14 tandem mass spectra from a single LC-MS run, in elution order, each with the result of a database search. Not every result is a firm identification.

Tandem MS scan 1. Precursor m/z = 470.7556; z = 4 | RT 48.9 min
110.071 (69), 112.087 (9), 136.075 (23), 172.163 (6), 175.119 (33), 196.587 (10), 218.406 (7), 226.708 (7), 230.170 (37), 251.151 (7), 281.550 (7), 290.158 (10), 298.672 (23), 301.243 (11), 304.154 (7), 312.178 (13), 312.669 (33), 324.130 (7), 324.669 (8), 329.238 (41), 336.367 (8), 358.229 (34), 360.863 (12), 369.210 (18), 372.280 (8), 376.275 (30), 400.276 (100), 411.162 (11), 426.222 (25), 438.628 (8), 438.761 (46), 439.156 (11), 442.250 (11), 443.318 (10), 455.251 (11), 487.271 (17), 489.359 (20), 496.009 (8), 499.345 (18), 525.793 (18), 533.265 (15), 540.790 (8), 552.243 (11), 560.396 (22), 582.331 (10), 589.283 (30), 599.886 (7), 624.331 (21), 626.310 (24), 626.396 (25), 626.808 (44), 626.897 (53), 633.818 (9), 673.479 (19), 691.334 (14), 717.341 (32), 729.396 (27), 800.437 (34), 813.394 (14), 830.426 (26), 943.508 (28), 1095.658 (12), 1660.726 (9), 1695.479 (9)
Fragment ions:
immonium H: 110.071
immonium R-NH3: 112.087
immonium Y: 136.075
y1: 175.119
whole tag: 230.170
internal HL: 251.151
a1: 301.243
y2: 312.178
internal DAH: 324.130
b1: 329.238
y8³⁺: 360.863
a2: 372.280
b2: 400.276
y3: 426.222
internal N[Deamidated]DAH: 439.156
b3: 499.345
b8²⁺: 525.793
y8²⁺: 540.790
b9²⁺: 582.331
y4: 589.283
y10²⁺: 633.818
y11²⁺: 691.334
y5: 717.341
b5: 729.396
b6: 800.437
y6-NH3: 813.394
y6: 830.426
y7: 943.508
Sequence: [TMT6plex]-VAVN[Deamidated]DAHLLQYNHR [99%]

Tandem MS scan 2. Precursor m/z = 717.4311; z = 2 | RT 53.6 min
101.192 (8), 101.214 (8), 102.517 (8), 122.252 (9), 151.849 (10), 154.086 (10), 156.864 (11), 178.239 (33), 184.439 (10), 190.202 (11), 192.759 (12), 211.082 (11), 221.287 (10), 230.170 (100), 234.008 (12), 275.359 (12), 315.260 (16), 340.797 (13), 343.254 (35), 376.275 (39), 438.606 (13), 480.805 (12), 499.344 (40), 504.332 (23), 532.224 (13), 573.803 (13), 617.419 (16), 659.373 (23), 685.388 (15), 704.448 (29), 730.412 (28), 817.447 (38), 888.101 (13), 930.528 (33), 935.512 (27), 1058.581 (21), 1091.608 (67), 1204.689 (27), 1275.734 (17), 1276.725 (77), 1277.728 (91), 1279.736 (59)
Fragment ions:
whole tag: 230.170
y1: 376.275
y2: 504.332
y3: 617.419
b5: 817.447
b6: 930.528
b7: 1058.581
Sequence: M[Oxidation]SQK[TMT6plex]PLQK[TMT6plex] [30%] or [TMT6plex]-LRC[Carbamidomethyl]ASIQK[TMT6plex] [30%]
More than one sequence is compatible with the scan.

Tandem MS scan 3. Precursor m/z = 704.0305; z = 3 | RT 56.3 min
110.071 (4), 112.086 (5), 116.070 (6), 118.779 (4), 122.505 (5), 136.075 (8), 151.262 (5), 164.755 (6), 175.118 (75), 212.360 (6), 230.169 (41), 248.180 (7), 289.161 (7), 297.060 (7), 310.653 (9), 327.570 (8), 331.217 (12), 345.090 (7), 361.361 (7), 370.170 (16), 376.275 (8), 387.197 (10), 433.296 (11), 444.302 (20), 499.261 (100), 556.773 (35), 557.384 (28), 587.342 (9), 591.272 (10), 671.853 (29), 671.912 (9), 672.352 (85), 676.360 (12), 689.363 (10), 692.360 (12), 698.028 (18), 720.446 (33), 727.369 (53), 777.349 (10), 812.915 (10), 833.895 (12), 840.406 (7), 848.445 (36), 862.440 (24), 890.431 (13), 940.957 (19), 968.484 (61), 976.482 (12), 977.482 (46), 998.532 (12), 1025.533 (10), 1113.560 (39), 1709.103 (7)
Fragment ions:
immonium R-NH3: 112.086
immonium Y: 136.075
y1: 175.118
whole tag: 230.169
b1: 331.217
y3-NH3: 370.170
y3: 387.197
b2: 444.302
y9²⁺: 499.261
y10²⁺: 556.773
b3: 557.384
b9²⁺: 692.360
prec-H2O³⁺: 698.028
b4: 720.446
y7: 727.369
y13²⁺: 777.349
b12²⁺: 812.915
y14²⁺: 833.895
b13²⁺: 862.440
y15²⁺: 890.431
b15²⁺: 968.484
b6: 998.532
b7: 1113.560
Sequence: [TMT6plex]-TIIYDYN[Deamidated]NRPSGVPDR [45%] or [TMT6plex]-TIIYDN[Deamidated]YNRPSGVPDR [15%] or [TMT6plex]-TIIYDNYN[Deamidated]RPSGVPDR [10%]

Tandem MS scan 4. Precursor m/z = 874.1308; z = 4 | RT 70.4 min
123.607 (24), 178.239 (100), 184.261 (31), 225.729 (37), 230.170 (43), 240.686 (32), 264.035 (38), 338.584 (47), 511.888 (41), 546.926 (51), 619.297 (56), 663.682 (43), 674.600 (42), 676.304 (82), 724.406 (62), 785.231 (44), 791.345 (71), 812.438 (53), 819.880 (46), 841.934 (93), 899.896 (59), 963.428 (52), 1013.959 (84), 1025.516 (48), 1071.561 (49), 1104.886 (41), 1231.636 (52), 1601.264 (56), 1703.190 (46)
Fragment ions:
whole tag: 230.170
b12³⁺: 546.926
y5: 619.297
b15³⁺: 676.304
y7: 791.345
b12²⁺: 819.880
b13²⁺: 899.896
y9: 963.428
b15²⁺: 1013.959
b7: 1071.561
Sequence: [TMT6plex]-C[Carbamidomethyl]NHGFILSHNNDC[Carbamidomethyl]IDVDEC[Carbamidomethyl]ATGN[Deamidated]GNLC[Carbamidomethyl]R isolated at M+1 [25%]

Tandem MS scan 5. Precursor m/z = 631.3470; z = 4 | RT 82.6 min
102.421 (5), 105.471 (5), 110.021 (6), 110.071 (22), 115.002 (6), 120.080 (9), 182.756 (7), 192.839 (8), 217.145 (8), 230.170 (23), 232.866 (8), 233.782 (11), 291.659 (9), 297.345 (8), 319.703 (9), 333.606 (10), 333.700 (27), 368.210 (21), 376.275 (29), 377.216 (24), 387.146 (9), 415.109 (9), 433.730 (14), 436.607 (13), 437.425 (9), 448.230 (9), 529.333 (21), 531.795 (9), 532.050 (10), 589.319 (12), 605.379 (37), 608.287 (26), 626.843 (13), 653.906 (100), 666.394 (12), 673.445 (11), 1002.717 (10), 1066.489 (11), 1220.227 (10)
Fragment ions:
immonium H: 110.071
whole tag: 230.170
b3²⁺: 333.700
b4-H2O²⁺: 368.210
b4²⁺: 377.216
b5-H2O²⁺: 433.730
b2: 529.333
y9²⁺: 605.379
b8²⁺: 608.287
prec-NH3⁴⁺: 626.843
y10²⁺: 653.906
b3: 666.394
Sequence: [TMT6plex]-WLHSMTDDPPTTK[TMT6plex]PPIAR isolated at M+1 [90%]

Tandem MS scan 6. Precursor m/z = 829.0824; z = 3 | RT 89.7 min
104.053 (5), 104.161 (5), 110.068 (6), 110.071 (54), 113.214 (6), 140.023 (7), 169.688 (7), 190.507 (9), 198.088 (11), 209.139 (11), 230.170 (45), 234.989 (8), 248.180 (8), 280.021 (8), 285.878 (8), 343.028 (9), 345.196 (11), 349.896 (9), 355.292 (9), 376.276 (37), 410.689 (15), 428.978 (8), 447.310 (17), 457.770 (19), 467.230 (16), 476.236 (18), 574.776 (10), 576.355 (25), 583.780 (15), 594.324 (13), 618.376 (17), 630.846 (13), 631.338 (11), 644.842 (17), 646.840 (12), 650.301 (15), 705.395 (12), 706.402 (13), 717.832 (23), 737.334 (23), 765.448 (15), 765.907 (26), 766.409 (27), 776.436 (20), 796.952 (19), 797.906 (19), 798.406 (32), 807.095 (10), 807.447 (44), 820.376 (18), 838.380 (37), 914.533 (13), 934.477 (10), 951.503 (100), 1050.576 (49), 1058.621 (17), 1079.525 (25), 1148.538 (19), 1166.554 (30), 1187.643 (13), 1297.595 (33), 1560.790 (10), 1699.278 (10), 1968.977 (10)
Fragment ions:
immonium M: 104.053
immonium H: 110.071
whole tag: 230.170
b1: 345.196
y1: 376.276
y8²⁺: 594.324
y3: 618.376
b4: 650.301
b11²⁺: 717.832
b5: 737.334
y4: 765.448
b6-H2O: 820.376
b6: 838.380
y6-NH3: 934.477
y6: 951.503
y7: 1050.576
b8: 1079.525
b9-H2O: 1148.538
b9: 1166.554
y8: 1187.643
b10: 1297.595
Sequence: [TMT6plex]-DSSMSTIQSMHVGEFNQK[TMT6plex] isolated at M+1 [99%]

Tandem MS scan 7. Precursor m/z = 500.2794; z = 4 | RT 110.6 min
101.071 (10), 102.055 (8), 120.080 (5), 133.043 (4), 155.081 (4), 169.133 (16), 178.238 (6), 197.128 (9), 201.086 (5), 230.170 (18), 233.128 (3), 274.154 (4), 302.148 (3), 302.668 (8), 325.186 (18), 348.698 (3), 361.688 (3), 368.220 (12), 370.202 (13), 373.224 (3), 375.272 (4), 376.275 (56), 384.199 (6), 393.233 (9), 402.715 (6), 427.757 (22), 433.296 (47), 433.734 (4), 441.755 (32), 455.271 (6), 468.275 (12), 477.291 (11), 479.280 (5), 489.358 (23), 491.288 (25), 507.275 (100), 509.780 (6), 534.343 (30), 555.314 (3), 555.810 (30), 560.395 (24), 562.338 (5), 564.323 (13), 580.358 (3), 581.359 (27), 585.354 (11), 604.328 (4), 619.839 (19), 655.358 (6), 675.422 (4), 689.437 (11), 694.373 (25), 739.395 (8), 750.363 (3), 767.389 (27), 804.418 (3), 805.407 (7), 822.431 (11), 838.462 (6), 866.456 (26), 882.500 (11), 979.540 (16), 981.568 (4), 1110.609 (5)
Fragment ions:
immonium Q: 101.071
immonium C(cam): 133.043
internal PV-CO: 169.133
internal PV: 197.128
whole tag: 230.170
internal PVQ: 325.186
y1: 376.275
b1: 393.233
y5-H2O²⁺: 402.715
y2: 433.296
a2: 479.280
b2: 507.275
y7²⁺: 509.780
y3: 534.343
b3: 604.328
y4: 694.373
a4: 739.395
b4-NH3: 750.363
b4: 767.389
y5-H2O: 804.418
y5-NH3: 805.407
y5: 822.431
a5: 838.462
b5: 866.456
b6: 979.540
Sequence: [TMT6plex]-YNPYVLPVQC[Carbamidomethyl]TGK[TMT6plex] isolated at M+1 [99%]

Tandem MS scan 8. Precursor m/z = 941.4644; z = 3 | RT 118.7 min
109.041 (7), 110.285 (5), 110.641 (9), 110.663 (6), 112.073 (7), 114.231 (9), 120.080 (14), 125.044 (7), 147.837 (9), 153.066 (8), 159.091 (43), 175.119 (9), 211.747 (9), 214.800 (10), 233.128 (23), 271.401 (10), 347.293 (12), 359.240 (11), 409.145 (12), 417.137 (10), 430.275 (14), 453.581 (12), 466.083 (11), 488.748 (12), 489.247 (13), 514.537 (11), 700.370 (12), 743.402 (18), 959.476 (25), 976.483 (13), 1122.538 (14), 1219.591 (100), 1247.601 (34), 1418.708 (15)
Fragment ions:
immonium F: 120.080
immonium W: 159.091
y1: 175.119
y3: 359.240
y4: 430.275
b10²⁺: 488.748
b10²⁺ isotope: 489.247
b8: 700.370
y7: 743.402
y9: 959.476
b10: 976.483
y10: 1122.538
y11: 1219.591
b13: 1247.601
Sequence: LRAAGSSGFEAAEVAWPYSESPEALAR [90%]

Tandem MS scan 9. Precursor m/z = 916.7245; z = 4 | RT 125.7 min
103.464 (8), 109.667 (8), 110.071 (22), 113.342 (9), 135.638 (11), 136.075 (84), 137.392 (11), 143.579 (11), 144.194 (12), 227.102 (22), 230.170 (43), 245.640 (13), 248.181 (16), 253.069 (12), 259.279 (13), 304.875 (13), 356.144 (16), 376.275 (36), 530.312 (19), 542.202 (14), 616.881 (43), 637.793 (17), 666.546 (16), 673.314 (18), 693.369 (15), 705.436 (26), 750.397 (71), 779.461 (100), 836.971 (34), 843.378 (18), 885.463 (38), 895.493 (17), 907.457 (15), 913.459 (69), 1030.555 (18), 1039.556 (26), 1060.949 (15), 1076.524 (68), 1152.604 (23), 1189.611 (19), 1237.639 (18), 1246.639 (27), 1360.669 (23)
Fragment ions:
immonium H: 110.071
immonium Y: 136.075
internal PE: 227.102
whole tag: 230.170
internal PEE: 356.144
y1: 376.275
b3: 530.312
y6²⁺: 616.881
b4: 693.369
b5: 750.397
y9²⁺: 779.461
y10²⁺: 836.971
a6: 885.463
b6: 913.459
y13-NH3²⁺: 1030.555
b7: 1076.524
b8: 1189.611
y17²⁺: 1237.639
b9: 1246.639
b10: 1360.669
Sequence: [TMT6plex]-QATYGYYLGNPEEFQDPLDHNTFK[TMT6plex]K[TMT6plex] isolated at M+1 [99%]

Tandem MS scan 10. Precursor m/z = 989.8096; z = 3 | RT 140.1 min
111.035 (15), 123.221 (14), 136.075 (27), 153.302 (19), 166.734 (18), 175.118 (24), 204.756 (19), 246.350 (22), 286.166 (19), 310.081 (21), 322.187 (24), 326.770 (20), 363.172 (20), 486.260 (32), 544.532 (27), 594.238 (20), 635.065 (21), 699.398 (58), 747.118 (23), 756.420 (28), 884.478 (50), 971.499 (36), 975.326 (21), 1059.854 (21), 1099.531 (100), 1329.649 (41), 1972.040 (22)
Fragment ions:
immonium Y: 136.075
y1: 175.118
y2: 322.187
b5: 699.398
b6: 756.420
b7: 884.478
b8: 971.499
y9: 1099.531
y11: 1329.649
Sequence: [TMT6plex]-AAQAQGQSC[Carbamidomethyl]EYTLMVGYQC[Carbamidomethyl]GLVFR isolated at M+1 [90%]

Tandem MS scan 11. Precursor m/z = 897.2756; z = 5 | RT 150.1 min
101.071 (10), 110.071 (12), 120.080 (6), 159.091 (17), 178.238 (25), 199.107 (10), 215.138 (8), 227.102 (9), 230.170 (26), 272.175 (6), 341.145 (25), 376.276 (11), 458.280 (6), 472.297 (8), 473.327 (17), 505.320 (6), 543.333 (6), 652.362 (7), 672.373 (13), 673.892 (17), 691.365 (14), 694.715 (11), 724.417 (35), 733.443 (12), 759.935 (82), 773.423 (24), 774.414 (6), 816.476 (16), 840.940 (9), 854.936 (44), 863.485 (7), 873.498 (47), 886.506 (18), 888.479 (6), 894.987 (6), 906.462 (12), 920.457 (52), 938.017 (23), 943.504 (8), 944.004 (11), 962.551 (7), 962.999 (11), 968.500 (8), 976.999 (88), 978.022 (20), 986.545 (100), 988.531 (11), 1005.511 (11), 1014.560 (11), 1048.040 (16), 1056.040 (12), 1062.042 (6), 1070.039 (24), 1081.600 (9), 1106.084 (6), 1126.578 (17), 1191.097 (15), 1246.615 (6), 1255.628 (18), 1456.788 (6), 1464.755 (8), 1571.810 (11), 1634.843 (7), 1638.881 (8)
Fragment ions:
immonium Q: 101.071
immonium H: 110.071
immonium W: 159.091
internal PE-CO: 199.107
internal TL: 215.138
internal PE: 227.102
whole tag: 230.170
internal PEN: 341.145
y1: 376.276
b2: 472.297
y2: 473.327
b3: 543.333
b4: 672.373
y9²⁺: 673.892
y10²⁺: 724.417
y4: 733.443
y11²⁺: 759.935
b5: 773.423
y12²⁺: 816.476
b13²⁺: 854.936
y13²⁺: 873.498
b6: 886.506
b14²⁺: 920.457
y14²⁺: 938.017
b15²⁺: 976.999
y15²⁺: 986.545
b7: 1014.560
b16²⁺: 1070.039
y17-H2O²⁺: 1106.084
b17²⁺: 1126.578
b18²⁺: 1191.097
b19-NH3²⁺: 1246.615
b11: 1456.788
b12: 1571.810
Sequence: [TMT6plex]-ELAETLQQSNIDHMLWLEQPENIATC[Carbamidomethyl]IALRPYPK[TMT6plex] isolated at M+2 [98%]

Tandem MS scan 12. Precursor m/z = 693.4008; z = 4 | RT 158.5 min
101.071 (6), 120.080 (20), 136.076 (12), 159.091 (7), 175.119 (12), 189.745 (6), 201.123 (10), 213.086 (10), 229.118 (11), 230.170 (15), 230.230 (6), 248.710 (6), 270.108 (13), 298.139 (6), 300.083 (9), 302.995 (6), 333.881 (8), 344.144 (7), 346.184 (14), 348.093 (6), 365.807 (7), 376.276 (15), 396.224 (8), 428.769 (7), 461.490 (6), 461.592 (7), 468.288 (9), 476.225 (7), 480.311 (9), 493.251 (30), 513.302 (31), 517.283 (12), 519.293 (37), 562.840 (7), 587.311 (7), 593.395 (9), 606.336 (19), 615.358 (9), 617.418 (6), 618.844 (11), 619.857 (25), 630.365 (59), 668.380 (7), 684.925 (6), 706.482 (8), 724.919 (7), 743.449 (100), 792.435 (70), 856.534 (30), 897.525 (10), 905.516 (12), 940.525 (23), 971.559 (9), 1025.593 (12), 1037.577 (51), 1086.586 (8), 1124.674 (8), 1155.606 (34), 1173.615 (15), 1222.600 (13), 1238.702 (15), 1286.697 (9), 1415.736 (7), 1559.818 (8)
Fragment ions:
immonium F: 120.080
y1: 175.119
whole tag: 230.170
y4: 468.288
b2: 480.311
b7²⁺: 513.302
y9²⁺: 519.293
b8²⁺: 562.840
b3: 593.395
y5: 615.358
b9²⁺: 619.857
b10²⁺: 668.380
b4: 706.482
y8: 940.525
b7: 1025.593
y9: 1037.577
b8: 1124.674
b9: 1238.702
Sequence: [TMT6plex]-LHLLGFDVNPNGLLPPVEFPVPR isolated at M+1 [95%] or [TMT6plex]-LHLLGFDVNPN[Deamidated]GLLPPVEFPVPR [5%]
Deamidation and a 13C precursor both add about 1 Da.

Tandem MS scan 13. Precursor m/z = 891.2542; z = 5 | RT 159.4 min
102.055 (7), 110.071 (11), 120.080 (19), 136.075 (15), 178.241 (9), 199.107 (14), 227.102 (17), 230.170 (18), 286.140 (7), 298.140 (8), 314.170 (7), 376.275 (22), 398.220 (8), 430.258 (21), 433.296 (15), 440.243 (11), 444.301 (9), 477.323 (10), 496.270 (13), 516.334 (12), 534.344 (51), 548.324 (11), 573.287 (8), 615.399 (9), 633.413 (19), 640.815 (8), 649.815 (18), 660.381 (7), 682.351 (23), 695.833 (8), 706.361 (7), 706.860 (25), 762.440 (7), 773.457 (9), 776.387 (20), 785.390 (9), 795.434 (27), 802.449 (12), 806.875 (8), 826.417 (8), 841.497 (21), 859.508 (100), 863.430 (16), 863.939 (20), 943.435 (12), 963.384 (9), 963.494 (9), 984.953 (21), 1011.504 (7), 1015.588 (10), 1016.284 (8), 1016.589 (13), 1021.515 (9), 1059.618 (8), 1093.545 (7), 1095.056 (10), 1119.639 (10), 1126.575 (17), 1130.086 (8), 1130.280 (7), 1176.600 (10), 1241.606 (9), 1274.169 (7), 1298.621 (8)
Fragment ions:
immonium E: 102.055
immonium H: 110.071
immonium F: 120.080
immonium Y: 136.075
internal PE-CO: 199.107
internal PE: 227.102
whole tag: 230.170
internal N[Deamidated]GI: 286.140
internal EAL: 314.170
y1: 376.275
b4²⁺: 398.220
y6²⁺: 430.258
y2: 477.323
b2: 496.270
y3-H2O: 516.334
y3: 534.344
y4-H2O: 615.399
y4: 633.413
b9-H2O²⁺: 640.815
b9²⁺: 649.815
b3: 682.351
b10²⁺: 706.361
b10²⁺ isotope: 706.860
b12-H2O²⁺: 776.387
b12²⁺: 785.390
b4: 795.434
b13-NH3²⁺: 826.417
y6-H2O: 841.497
y6: 859.508
b14²⁺: 863.430
b14²⁺ isotope: 863.939
b16²⁺: 963.494
b17-H2O²⁺: 1011.504
y8: 1059.618
b7: 1126.575
b8: 1241.606
b9: 1298.621
Sequence: [TMT6plex]-HEWITTEN[Deamidated]GIGTVGISNFAQEALGDVVYC[Carbamidomethyl]SLPEVGTK[TMT6plex] isolated at M+1 [90%]

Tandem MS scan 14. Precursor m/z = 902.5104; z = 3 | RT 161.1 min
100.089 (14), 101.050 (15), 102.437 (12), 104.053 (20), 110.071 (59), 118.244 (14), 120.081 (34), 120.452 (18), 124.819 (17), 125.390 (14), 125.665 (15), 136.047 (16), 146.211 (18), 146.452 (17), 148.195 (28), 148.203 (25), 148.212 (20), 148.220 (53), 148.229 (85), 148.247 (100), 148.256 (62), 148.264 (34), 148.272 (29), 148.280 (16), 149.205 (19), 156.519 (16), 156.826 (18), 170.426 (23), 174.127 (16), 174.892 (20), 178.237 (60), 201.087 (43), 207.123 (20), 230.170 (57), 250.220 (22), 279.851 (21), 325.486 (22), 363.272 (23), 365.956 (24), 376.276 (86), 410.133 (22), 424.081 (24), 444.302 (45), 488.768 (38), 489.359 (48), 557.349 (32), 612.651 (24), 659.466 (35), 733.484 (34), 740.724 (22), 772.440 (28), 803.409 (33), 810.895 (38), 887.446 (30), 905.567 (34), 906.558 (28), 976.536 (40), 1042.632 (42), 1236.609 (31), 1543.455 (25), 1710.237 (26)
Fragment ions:
immonium M: 104.053
immonium H: 110.071
immonium F: 120.081
whole tag: 230.170
y1: 376.276
y2: 489.359
b3: 557.349
y4: 733.484
b5: 772.440
y6: 905.567
b7: 976.536
y7: 1042.632
b9: 1236.609
Sequence: [TMT6plex]-DIVSQFGMETVILHTALMLK[TMT6plex] isolated at M+1 [90%]

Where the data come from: Species of origin: Felis catus. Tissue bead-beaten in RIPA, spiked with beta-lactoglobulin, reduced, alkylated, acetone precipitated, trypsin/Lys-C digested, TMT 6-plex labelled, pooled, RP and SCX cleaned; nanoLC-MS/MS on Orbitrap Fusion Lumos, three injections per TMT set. Recorded for this sample: material: kidney medulla. The digestion used trypsin. Acquisition was done on Orbitrap Fusion Lumos.